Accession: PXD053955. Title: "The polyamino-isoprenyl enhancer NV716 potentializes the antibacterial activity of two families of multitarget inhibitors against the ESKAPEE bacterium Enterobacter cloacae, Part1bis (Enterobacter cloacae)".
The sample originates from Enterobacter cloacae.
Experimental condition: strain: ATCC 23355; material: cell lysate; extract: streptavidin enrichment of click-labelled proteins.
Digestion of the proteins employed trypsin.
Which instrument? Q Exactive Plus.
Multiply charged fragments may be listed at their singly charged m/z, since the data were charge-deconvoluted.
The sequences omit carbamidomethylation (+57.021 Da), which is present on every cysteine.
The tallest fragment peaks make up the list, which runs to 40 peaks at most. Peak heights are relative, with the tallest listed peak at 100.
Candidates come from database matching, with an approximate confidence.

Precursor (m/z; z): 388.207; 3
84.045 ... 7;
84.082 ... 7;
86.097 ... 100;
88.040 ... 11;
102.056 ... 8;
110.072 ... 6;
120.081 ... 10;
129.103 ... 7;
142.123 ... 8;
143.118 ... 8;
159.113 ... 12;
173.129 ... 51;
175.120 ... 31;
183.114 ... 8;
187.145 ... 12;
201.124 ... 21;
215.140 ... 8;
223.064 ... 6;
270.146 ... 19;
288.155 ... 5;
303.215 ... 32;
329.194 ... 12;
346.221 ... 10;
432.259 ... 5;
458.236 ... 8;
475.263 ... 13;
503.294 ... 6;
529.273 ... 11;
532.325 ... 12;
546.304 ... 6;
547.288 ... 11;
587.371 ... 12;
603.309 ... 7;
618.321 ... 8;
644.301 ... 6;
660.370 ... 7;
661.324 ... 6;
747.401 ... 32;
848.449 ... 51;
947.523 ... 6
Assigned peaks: 175.120 (y1 +R), 346.221 (y2 +K(+43.01)), 475.263 (y3 +E), 546.304 (y4 +A), 661.324 (y5 +D), 201.124 (b2 +LS), 288.155 (b3 +S), 329.194 (y2-NH3), 458.236 (y3-NH3), 529.273 (y4-NH3), 644.301 (y5-NH3), 183.114 (b2-H2O), 270.146 (b3-H2O), 173.129 (a2), 187.145 (int. LT-CO), 215.140 (int. LT), 84.045 (immonium E-H2O), 86.097 (immonium L/I), 88.040 (immonium D), 102.056 (immonium E)
Match: LSSLTDAEK(+43.01)R, probability 90%
Molecular formula: C47H83N15O19 | Intensity explained: 58% | Measured neutral mass: 1161.599 Da